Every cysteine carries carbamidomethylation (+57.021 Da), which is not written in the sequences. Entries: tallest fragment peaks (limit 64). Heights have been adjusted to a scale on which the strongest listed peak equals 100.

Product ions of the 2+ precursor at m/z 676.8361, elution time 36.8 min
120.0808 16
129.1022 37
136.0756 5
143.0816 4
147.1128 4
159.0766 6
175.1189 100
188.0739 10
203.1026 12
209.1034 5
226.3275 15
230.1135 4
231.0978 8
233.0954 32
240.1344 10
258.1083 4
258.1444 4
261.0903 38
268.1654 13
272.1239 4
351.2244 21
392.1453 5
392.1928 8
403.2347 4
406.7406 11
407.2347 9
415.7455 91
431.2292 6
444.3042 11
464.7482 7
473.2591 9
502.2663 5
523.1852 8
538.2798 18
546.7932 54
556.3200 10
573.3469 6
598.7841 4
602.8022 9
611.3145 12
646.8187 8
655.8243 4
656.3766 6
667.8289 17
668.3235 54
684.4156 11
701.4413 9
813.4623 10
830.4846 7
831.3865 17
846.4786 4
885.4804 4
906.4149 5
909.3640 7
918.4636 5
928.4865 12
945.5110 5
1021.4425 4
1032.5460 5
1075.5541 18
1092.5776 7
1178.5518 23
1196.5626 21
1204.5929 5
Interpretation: MEFDEKELRR [99%]
Matched intensity: 74%
Backbone bonds with an ion: 8 of 9
Protein: Dynamin-1 (Dnm1, P21575)
Neutral mass: 1351.658 Da
What each peak is: 175.1189 y1, 415.7455 y6++, 668.3235 prec-NH3++, 546.7932 y8++, 261.0903 b2, 233.0954 a2, 1178.5518 b9, 351.2244 y5++, 1075.5541 y8-NH3, 538.2798 y8-NH3++, 667.8289 prec-H2O++, 120.0808 F immonium, 928.4865 y7-NH3, 611.3145 y9++, 406.7406 y6-H2O++, 444.3042 y3, 684.4156 y5-NH3, 556.3200 y4-NH3, 240.1344 internal-EK-H2O, 813.4623 y6-NH3, 701.4413 y5, 473.2591 y7++, 407.2347 y6-NH3++, 602.8022 y9-NH3++, 523.1852 b4, 909.3640 b7, 830.4846 y6, 1092.5776 y8, 464.7482 y7-NH3++, 573.3469 y4, 1204.5929 y9-NH3, 945.5110 y7, 392.1453 internal-EFD, 258.1444 internal-EK

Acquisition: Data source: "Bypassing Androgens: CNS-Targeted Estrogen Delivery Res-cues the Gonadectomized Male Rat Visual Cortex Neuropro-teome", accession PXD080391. Biological source: Rattus norvegicus. Experimental condition: strain: Brown Norway; material: visual cortex; treatment: orchiectomy. Cleaved with trypsin. Acquisition instrument: Orbitrap Exploris 480.